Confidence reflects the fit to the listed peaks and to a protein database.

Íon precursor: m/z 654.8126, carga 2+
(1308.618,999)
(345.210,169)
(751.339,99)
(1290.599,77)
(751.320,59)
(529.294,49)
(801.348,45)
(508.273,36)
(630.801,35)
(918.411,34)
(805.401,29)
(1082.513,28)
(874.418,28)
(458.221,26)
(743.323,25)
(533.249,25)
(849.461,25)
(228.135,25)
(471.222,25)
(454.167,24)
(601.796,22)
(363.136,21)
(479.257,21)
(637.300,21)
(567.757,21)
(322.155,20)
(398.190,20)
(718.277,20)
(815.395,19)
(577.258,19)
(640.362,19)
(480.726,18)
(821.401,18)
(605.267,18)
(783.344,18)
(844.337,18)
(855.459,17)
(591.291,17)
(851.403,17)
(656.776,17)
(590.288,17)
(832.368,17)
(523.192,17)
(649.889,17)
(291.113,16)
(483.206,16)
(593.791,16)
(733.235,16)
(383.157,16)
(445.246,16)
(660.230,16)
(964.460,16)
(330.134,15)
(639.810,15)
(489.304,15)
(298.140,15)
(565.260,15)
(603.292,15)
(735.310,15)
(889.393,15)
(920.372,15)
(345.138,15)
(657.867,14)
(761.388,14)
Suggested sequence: HSNDSIFYPTK
Estimated confidence: 0.90
Other possibilities: none close
Calculated monoisotopic mass: 1307.6146 Da
Cleavages seen: 3 of 10
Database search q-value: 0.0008
From protein: General transcription and DNA repair factor IIH subunit TFB2 (TFB2, Q02939)
Position in protein: 263-273
Organism: Saccharomyces cerevisiae
Peak annotations: 1308.618 precursor, 345.210 y_3, 801.348 b_7, 508.273 y_4, 454.167 b_4, 783.344 b_7-H2O, 855.459 y_7, 523.192 b_5-H2O

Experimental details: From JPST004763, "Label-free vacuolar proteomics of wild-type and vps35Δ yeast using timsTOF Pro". Sample from Saccharomyces cerevisiae. Sample details: strain: BY4741; material: isolated vacuoles; genotype: vps35 deletion; time: stationary phase. For digestion, trypsin was used. Instrument: timsTOF Pro.